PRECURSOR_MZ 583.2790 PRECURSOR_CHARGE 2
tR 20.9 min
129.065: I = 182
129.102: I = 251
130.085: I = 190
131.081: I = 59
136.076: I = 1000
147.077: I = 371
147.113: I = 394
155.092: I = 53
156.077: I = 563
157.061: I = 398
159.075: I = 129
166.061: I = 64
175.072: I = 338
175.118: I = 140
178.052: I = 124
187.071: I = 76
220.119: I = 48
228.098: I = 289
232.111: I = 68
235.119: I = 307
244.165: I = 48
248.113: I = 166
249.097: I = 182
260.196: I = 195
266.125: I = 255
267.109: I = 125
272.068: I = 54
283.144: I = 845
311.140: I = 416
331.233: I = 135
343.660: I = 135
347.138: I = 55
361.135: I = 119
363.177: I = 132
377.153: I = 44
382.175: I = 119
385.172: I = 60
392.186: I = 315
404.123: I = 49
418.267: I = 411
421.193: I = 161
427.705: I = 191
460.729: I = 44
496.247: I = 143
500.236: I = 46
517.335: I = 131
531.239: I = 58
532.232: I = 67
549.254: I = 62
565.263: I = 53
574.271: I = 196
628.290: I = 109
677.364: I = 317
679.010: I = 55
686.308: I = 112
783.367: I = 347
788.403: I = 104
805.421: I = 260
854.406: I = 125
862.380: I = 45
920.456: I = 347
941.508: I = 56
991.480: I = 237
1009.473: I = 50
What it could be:
  SSADQC[+57.0215]VSALK 99%
Elemental formula: C46H80N14O19S
Theoretical neutral mass: 1164.5445 Da
Error: -0.9 ppm
Matched intensity: 41%
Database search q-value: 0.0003
Protein: CUE domain-containing protein (DDB_G0283007, Q54RN9)
Residues: 15-25
Neutral mass: 1164.543 Da
Fragment ions:
ion	m/z
y1-H2O	129.102
y1-NH3	130.085
a2	147.077
y1	147.113
b2-H2O	157.061
b2	175.072
b3-H2O	228.098
y2	260.196
y3	331.233
internal-C[+57.0215]VS	347.138
b4	361.135
internal-DQC[+57.0215]	404.123
y4	418.267
y8²⁺	460.729
y9²⁺	496.247
y5	517.335
precursor-H2O²⁺	574.271
y6	677.364
y7-NH3	788.403
y7	805.421
y8	920.456
y9	991.480

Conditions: The sample was sourced from Dictyostelium discoideum. Sample details: strain: AX3; genotype: wild type; treatment: immunoprecipitation with anti-O-Ser-fucose antibody; extract: anti-FOS immunoprecipitate. Protease for the digest: trypsin. The instrument in this experiment was Q Exactive Plus; ions were fragmented by HCD.